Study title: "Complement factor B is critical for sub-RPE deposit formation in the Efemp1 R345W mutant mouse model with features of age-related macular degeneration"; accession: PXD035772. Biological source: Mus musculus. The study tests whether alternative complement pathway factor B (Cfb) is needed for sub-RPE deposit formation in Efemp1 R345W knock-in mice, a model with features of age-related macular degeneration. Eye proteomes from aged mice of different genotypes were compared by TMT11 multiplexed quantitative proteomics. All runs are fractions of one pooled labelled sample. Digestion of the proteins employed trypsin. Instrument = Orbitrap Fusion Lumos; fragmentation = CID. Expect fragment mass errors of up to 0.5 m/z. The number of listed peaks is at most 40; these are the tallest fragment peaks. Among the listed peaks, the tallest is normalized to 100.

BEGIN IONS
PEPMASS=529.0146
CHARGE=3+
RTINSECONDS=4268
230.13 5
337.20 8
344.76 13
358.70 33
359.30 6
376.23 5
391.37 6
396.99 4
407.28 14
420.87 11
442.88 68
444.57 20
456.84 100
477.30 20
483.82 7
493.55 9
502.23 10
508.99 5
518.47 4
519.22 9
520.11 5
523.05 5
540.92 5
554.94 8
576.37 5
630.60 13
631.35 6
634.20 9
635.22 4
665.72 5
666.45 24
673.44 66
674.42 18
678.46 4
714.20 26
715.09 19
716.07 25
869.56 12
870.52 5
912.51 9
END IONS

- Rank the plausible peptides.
  * [+229.1629]-K[+229.1629]EPVPVTK[+229.1629] - very high

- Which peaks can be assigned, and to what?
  [(456.84, "b4++"), (673.44, "y4"), (358.70, "b2++"), (477.30, "y2"), (674.42, "y4 iso1"), (407.28, "b3++"), (869.56, "y6"), (912.51, "b4"), (337.20, "y4++"), (554.94, "b6++"), (576.37, "y3"), (523.05, "prec-H2O+++"), (376.23, "y1"), (870.52, "y6 iso1")]

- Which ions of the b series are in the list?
  b2, b3, b4 and b6.

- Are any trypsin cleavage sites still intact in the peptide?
  1, C-terminal to K1.

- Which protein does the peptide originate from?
  Titin (Ttn, A2ASS6), residues 12559 to 12566.

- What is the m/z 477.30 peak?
  At m/z 477.30: y2, corresponding to the last 2 residues (TK), charge 1+.